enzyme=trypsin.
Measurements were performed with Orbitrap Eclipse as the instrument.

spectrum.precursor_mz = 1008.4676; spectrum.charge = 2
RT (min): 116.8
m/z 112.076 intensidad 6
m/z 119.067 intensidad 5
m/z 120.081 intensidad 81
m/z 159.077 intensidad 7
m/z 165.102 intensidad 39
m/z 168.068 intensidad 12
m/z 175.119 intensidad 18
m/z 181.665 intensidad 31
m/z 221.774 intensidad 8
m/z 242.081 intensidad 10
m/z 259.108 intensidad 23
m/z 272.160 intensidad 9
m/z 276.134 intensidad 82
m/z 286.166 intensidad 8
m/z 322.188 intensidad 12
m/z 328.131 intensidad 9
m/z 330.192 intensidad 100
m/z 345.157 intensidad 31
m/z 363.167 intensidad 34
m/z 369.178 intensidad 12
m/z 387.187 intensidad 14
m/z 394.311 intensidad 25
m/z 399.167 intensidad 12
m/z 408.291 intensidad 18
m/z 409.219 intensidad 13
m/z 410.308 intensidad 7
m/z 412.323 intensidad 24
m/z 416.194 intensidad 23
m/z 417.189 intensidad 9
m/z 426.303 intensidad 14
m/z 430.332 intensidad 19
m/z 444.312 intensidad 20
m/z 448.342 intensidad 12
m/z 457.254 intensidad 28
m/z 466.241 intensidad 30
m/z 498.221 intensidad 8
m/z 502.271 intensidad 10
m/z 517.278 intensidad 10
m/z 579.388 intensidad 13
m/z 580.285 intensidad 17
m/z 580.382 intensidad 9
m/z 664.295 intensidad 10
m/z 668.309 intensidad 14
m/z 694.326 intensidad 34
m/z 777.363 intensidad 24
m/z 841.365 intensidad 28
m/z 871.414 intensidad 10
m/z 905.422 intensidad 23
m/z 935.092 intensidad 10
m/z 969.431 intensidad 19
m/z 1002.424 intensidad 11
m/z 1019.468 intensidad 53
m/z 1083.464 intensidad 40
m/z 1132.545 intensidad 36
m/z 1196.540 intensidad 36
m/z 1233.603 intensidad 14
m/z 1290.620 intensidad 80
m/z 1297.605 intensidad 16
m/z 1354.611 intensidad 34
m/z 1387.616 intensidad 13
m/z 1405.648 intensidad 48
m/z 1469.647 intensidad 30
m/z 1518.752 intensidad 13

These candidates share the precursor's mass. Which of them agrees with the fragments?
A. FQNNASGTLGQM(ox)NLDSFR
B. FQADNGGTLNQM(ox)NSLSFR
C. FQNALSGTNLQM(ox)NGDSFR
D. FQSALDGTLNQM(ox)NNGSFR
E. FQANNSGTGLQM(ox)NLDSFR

D, sequence FQSALDGTLNQM(ox)NNGSFR. b and y ions with a match: 5 for A, 4 for B, 4 for C, 15 for D and 5 for E.

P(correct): 99%
Labelled peaks: 120.081 is Imm-F | 159.077 is SA internal | 175.119 is y1+ | 259.108 is b2-NH3+ | 272.160 is SAL internal | 276.134 is b2+ | 322.188 is y2+ | 345.157 is b3-H2O+ | 363.167 is b3+ | 387.187 is SALD internal | 409.219 is y3+ | 416.194 is b4-H2O+ | 466.241 is y4+ | 580.285 is y5+ | 694.326 is y6+ | 777.363 is y7-CH4SO+ | 841.365 is y7+ | 905.422 is y8-CH4SO+ | 969.431 is y8+ | 1019.468 is y9-CH4SO+ | 1083.464 is y9+ | 1132.545 is y10-CH4SO+ | 1196.540 is y10+ | 1233.603 is y11-CH4SO+ | 1290.620 is y12-CH4SO+ | 1297.605 is y11+ | 1354.611 is y12+ | 1405.648 is y13-CH4SO+ | 1469.647 is y13+